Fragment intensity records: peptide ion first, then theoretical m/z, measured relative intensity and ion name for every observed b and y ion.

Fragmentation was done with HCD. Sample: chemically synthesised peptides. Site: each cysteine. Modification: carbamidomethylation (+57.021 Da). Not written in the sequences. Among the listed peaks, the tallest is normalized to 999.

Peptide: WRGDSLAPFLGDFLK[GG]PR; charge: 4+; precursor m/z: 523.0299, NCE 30
[136.589,30] y(2)++
[175.119,60] y(1)
[257.658,50] y(3)++
[272.172,849] y(2)
[301.638,30] b(5)++
[314.200,50] y(4)++
[343.188,20] b(2)
[358.180,30] b(6)++
[387.735,60] y(5)++
[393.698,50] b(7)++
[435.243,120] y(10)+++
[442.225,40] b(8)++
[458.922,10] y(11)+++
[473.759,10] y(7)++
[514.310,589] y(3)
[515.236,110] b(4)
[515.759,10] b(9)++
[572.301,10] b(10)++
[602.268,390] b(5)
[603.835,80] y(9)++
[627.394,250] y(4)
[652.362,999] y(10)++
[658.325,10] b(12)++
[687.880,110] y(11)++
[715.352,919] b(6)
[774.462,240] y(5)
[786.389,809] b(7)
[788.401,90] b(14)++
[889.489,100] y(6)
[946.510,529] y(7)
[1030.510,30] b(9)
[1059.595,430] y(8)
[1206.663,90] y(9)

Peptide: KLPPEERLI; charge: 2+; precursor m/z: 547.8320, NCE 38
[132.102,30] y(1)
[242.186,60] b(2)
[378.716,619] y(6)++
[401.287,60] y(3)
[427.243,999] y(7)++
[530.330,200] y(4)
[659.372,160] y(5)
[694.377,10] b(6)
[756.425,839] y(6)
[853.478,759] y(7)
[966.562,60] y(8)

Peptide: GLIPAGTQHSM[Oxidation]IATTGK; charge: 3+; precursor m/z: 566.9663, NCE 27
[147.113,20] y(1)
[171.113,70] b(2)
[204.134,20] y(2)
[284.197,60] b(3)
[305.182,30] y(3)
[406.230,20] y(4)
[477.267,20] y(5)
[481.242,10] y(9)++
[624.306,140] y(12)++
[659.825,140] y(13)++
[708.351,999] y(14)++
[764.893,30] y(15)++
[824.418,30] y(8)
[961.477,30] y(9)

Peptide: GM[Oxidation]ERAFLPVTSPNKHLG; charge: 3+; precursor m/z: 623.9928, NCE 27
[189.123,190] y(2)
[205.064,10] b(2)
[326.182,90] y(3)
[333.190,200] y(6)++
[354.660,60] b(6)++
[376.706,160] y(7)++
[411.202,250] b(7)++
[427.230,220] y(8)++
[454.277,30] y(4)
[459.729,849] b(8)++
[476.764,20] y(9)++
[509.263,160] b(9)++
[525.291,609] y(10)++
[559.787,120] b(10)++
[568.320,40] y(5)
[581.833,30] y(11)++
[665.373,450] y(6)
[708.313,230] b(6)
[752.405,250] y(7)
[772.898,10] b(14)++
[821.397,999] b(7)
[841.428,210] b(15)++
[853.453,509] y(8)
[952.521,100] y(9)
[1017.519,140] b(9)
[1049.574,180] y(10)
[1118.566,30] b(10)
[1205.598,30] b(11)

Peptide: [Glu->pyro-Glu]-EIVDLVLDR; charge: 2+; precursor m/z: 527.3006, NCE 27
[175.119,160] y(1)
[225.123,50] b(2)
[290.146,220] y(2)
[324.192,170] b(3)
[403.230,999] y(3)
[415.243,130] y(7)++
[439.219,769] b(4)
[502.298,929] y(4)
[552.303,410] b(5)
[615.382,410] y(5)
[651.371,100] b(6)
[730.409,619] y(6)
[829.478,50] y(7)